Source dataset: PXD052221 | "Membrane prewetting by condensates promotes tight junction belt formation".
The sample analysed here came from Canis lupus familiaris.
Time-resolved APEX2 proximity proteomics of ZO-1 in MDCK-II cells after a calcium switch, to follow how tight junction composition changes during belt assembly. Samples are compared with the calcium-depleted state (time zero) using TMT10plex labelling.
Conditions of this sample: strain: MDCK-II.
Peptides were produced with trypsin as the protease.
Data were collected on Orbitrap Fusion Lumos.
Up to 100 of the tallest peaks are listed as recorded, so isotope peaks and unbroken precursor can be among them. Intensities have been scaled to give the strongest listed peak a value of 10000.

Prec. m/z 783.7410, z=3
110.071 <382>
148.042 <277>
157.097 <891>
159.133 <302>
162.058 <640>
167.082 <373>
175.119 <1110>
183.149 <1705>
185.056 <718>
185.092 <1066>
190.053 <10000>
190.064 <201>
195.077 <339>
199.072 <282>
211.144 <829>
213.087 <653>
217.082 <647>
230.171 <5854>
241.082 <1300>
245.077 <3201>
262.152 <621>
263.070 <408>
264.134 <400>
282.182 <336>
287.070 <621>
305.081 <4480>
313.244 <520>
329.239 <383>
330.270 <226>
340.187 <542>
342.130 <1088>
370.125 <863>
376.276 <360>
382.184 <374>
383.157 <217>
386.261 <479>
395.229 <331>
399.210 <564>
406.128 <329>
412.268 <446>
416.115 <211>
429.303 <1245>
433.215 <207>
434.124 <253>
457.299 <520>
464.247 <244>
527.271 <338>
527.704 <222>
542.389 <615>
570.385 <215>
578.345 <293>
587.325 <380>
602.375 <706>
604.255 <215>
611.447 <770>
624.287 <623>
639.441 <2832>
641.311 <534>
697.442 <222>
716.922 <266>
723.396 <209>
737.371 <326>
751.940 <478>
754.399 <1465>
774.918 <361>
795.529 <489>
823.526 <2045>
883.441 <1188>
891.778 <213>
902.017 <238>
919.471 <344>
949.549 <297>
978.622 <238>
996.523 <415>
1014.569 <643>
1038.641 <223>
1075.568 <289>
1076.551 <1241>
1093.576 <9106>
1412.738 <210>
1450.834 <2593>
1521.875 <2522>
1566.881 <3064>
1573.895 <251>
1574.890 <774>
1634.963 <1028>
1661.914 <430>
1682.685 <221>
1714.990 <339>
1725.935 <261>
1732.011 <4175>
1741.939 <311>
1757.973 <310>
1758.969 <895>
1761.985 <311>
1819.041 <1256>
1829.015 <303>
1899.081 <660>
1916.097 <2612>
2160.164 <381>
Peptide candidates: {"[Acetyl]-M[Oxidation]DEPSPLAK[TMT6plex]PLELNQHSR": 0.99}
PTMs: acetylation on the N-terminus, oxidation on M1 and a TMT 6/10/11-plex tag on K9; Molecular formula: C98[13C]4H166N27[15N]O33S; Calculated monoisotopic mass: 2348.1997 Da; Intensity explained: 79%; Bond coverage: 17 of 17; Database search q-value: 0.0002; Taxon: Canis lupus; Neutral mass: 2348.201 Da; Stretches of unproven order: none
Interpreted peaks:
Imm-H 110.071
int. PS-CO 157.097
a1+ 162.058
int. PS-H2O 167.082
y1+ 175.119
int. PL-CO 183.149
int. PS 185.092
b1+ 190.053
int. PL 211.144
int. DE-CO 217.082
intact tag 230.171
b2-CH4SO+ 241.082
int. DE 245.077
y2+ 262.152
int. PLA 282.182
b2-H2O+ 287.070
b2+ 305.081
int. PLE 340.187
int. DEP 342.130
b3-CH4SO+ 370.125
y3-NH3+ 382.184
int. PSPL 395.229
y3+ 399.210
a3+ 406.128
b3-H2O+ 416.115
int. AK[TMT6plex] 429.303
y7-H2O++ 433.215
b3+ 434.124
y4+ 527.271
int. LAK[TMT6plex] 542.389
y5-NH3+ 624.287
int. PLAK[TMT6plex] 639.441
y5+ 641.311
int. K[TMT6plex]PLE 697.442
y10-H2O++ 716.922
y6-NH3+ 737.371
y6+ 754.399
int. PSPLAK[TMT6plex] 823.526
y7+ 883.441
y15-H2O++ 949.549
y8+ 996.523
y9-H2O+ 1075.568
y9-NH3+ 1076.551
y9+ 1093.576
y10+ 1450.834
y11+ 1521.875
y12+ 1634.963
y13-NH3+ 1714.990
y13+ 1732.011
y14+ 1819.041
y15-NH3+ 1899.081
y15+ 1916.097
y17+ 2160.164